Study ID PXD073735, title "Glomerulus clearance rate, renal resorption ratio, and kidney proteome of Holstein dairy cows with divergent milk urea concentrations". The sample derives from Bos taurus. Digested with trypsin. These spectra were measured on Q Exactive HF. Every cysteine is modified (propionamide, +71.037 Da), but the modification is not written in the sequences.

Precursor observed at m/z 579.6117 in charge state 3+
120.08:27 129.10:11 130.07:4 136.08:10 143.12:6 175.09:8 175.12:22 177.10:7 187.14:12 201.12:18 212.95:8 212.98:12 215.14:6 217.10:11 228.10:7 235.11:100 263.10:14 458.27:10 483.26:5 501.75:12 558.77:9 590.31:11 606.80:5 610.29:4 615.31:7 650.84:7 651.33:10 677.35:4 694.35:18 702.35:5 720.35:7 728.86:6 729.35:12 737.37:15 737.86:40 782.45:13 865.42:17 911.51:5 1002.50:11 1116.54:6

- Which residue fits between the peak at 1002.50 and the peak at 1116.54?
  Spacing 114.04 -> asparagine (N), residue mass 114.04.

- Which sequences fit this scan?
    DFSSALNHQFCIQR (prob. 99%)

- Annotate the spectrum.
  120.08	immonium F
175.12	y1
235.11	a2
263.10	b2
501.75	y7++
558.77	y8++
590.31	y4
606.80	y9-NH3++
615.31	y9++
650.84	y10++
694.35	y11++
720.35	y5-NH3
728.86	y12-H2O++
729.35	y12-NH3++
737.37	y5
737.86	y12++
1002.50	y7
1116.54	y8